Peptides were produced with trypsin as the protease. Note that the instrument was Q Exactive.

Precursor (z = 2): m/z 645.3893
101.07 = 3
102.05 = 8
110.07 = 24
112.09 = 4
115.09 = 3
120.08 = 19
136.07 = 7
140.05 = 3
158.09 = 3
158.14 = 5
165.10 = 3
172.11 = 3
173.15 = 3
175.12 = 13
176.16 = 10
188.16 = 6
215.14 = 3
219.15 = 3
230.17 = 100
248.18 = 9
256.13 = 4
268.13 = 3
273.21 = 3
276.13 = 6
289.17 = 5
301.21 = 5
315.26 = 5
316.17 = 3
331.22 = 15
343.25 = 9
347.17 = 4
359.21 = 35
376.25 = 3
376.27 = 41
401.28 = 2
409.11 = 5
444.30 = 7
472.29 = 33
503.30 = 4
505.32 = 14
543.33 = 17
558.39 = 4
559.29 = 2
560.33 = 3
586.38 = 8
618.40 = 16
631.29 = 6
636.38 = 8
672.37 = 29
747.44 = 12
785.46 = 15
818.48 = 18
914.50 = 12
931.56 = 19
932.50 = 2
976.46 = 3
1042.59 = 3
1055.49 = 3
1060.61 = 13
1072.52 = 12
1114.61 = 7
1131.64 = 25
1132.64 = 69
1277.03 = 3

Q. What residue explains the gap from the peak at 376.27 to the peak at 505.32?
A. The spacing of 129.05 matches glutamate (E), whose residue mass is 129.04.

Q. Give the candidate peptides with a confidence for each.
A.
1) [TMT6plex]-ELAEIEK[TMT6plex]	high, 99%

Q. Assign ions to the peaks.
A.
m/z 102.05: imm(E)
m/z 230.17: tag ion
m/z 331.22: a1
m/z 359.21: b1
m/z 376.27: y1
m/z 444.30: a2
m/z 472.29: b2
m/z 505.32: y2
m/z 543.33: b3
m/z 618.40: y3
m/z 636.38: precursor-18^2
m/z 672.37: b4
m/z 747.44: y4
m/z 785.46: b5
m/z 818.48: y5
m/z 914.50: b6
m/z 931.56: y6